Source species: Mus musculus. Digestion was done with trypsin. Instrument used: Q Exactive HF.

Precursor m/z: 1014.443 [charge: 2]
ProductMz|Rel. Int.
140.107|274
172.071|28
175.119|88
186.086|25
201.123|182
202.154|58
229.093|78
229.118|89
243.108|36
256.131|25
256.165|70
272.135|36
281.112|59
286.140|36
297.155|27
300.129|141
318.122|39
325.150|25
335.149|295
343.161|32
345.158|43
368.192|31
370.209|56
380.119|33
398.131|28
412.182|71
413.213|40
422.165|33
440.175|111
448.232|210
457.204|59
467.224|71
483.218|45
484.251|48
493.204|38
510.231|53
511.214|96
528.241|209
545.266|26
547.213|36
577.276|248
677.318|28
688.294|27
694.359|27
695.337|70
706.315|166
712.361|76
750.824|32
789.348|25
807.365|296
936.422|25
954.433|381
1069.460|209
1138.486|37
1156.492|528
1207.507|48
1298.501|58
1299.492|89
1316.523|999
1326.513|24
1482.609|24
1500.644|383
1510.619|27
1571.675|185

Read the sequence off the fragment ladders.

The precursor sits at m/z 1014.443 with charge 2+, so the neutral mass is 2026.871 Da.

Stepping through the y ions from the C-terminus, beginning from water plus a proton (19.018):
y1 175.119: +156.101 = R
y2 335.149: +160.030 = C(+57.02)
y3 448.232: +113.083 = L/I
y4 577.276: +129.044 = E
y5 706.315: +129.039 = E
y6 807.365: +101.050 = T
y7 954.433: +147.068 = F
y8 1069.460: +115.027 = D
y9 1156.492: +87.032 = S
y10 1316.523: +160.031 = C(+57.02)
y? 1500.644: +184.121 = possibly A + L/I
y? 1571.675: +71.031 = A
How far from the last y ion to MH+? 456.20 = residues not identified by this step

Start at 1.007 (a proton) and follow the b series from the N-terminus:
b2 229.118: +228.111 = possibly D + L/I, or E + V, or M + P
b3 286.140: +57.022 = G
b4 343.161: +57.021 = G
b5 457.204: +114.043 = N
b6 528.241: +71.037 = A
b? 712.361: +184.120 = possibly A + L/I

These singly charged ions give only part of the sequence: {228.111}GGNA{184.120}C[Carbamidomethyl]SDFTEELC[Carbamidomethyl]R. Each L may be isoleucine.

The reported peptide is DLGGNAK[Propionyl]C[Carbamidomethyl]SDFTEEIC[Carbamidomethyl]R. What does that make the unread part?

DL weighs 228.111, for the gap of 228.111.
K[Propionyl] weighs 184.121, for the gap of 184.120.
Total: 2026.872 Da calculated, 2026.871 Da from the precursor.

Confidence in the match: highly likely
Assignments: y1 175.119 | y2 335.149 | y3 448.232 | y4 577.276 | y5 706.315 | y6 807.365 | y7 954.433 | y8 1069.460 | y9 1156.492 | y10 1316.523 | y11 1500.644 | y11++ 750.824 | y12 1571.675 | b2 229.118 | b3 286.140 | b4 343.161 | b5 457.204 | b6 528.241 | b7 712.361 | y2-NH3 318.122 | y6-H2O 789.348 | y7-H2O 936.422 | y9-H2O 1138.486 | y10-H2O 1298.501 | y10-NH3 1299.492 | b4-H2O 325.150 | b5-NH3 440.175 | b6-H2O 510.231 | b6-NH3 511.214 | b7-NH3 695.337 | a2 201.123 | int. GN 172.071 | int. NA 186.086 | int. GGN 229.093 | int. GNA 243.108 | int. AK[Propionyl] 256.165 | int. GGNA 300.129 | int. K[Propionyl]C[Carbamidomethyl] 345.158 | int. NAK[Propionyl] 370.209 | int. K[Propionyl]C[Carbamidomethyl]SD 547.213